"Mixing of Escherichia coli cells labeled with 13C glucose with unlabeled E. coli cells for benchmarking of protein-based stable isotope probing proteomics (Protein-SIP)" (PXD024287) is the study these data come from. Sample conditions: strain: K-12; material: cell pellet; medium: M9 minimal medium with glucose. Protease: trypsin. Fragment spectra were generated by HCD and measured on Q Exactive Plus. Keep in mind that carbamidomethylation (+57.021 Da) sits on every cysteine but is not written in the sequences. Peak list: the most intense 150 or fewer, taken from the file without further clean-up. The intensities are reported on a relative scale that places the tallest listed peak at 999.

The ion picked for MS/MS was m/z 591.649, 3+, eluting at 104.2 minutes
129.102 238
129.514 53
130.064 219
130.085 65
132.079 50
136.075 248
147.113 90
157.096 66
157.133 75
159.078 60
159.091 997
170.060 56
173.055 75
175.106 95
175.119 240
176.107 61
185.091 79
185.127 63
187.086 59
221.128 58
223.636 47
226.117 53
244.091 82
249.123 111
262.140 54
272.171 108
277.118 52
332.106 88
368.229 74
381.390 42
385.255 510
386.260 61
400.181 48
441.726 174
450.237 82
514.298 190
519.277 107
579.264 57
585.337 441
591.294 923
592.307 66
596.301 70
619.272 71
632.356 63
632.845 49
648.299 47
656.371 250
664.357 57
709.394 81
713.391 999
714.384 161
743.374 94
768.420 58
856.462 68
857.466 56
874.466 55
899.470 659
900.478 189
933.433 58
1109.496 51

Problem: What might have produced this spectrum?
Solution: FTVGDQLLWGAAEPLR (99%)

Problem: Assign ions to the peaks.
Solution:
| m/z | ion |
|---|---|
| 129.10 | int. VG-CO |
| 157.10 | int. VG |
| 159.09 | Imm-W |
| 173.06 | int. GD |
| 175.12 | y1 |
| 221.13 | a2 |
| 244.09 | int. DQ |
| 249.12 | b2 |
| 368.23 | y3-NH3 |
| 385.26 | y3 |
| 386.26 | y3 isotope |
| 400.18 | int. VGDQ |
| 441.73 | y8-NH3++ |
| 450.24 | y8++ |
| 514.30 | y4 |
| 585.34 | y5 |
| 648.30 | b6 |
| 656.37 | y6 |
| 713.39 | y7 |
| 743.37 | b7-H2O |
| 856.46 | b8-H2O |
| 857.47 | b8-H2O isotope |
| 874.47 | b8 |
| 899.47 | y8 |
| 900.48 | y8 isotope |

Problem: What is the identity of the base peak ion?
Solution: Peak m/z 713.391 -> y7: the last 7 residues (GAAEPLR), charge 1+.